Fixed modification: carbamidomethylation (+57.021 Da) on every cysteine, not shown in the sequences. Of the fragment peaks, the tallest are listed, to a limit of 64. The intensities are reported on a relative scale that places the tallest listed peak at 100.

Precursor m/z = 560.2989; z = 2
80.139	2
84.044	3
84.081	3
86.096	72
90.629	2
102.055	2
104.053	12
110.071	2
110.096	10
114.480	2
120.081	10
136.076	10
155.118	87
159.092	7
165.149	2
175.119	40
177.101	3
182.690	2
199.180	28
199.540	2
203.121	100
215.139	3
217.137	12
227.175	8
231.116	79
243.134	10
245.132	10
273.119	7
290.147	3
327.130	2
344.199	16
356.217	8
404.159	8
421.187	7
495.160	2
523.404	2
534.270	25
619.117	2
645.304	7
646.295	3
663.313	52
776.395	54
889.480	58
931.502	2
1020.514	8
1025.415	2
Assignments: 203.121 = a2, 231.116 = b2, 86.096 = immonium L/I, 889.480 = y7, 776.395 = y6, 663.313 = y5, 175.119 = y1, 199.180 = internal LI-28, 534.270 = y4, 344.199 = b3, 104.053 = immonium M, 217.137 = internal ML-28, 245.132 = internal ML, 243.134 = internal IE, 227.175 = internal LI, 356.217 = internal LIE, 1020.514 = y8, 404.159 = y3-17, 421.187 = y3, 273.119 = y2-17, 645.304 = y5-18, 215.139 = internal IE-28, 290.147 = y2, 84.044 = immonium E-18, 102.055 = immonium E
Call: VMLIELMDR, probability 0.99
Calculated monoisotopic mass: 1118.5828 Da
Mass error: +0.4 ppm
Measured neutral mass: 1118.583 Da

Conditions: Experimental condition: organism: Helicobacter pylori. Digestion enzyme: trypsin.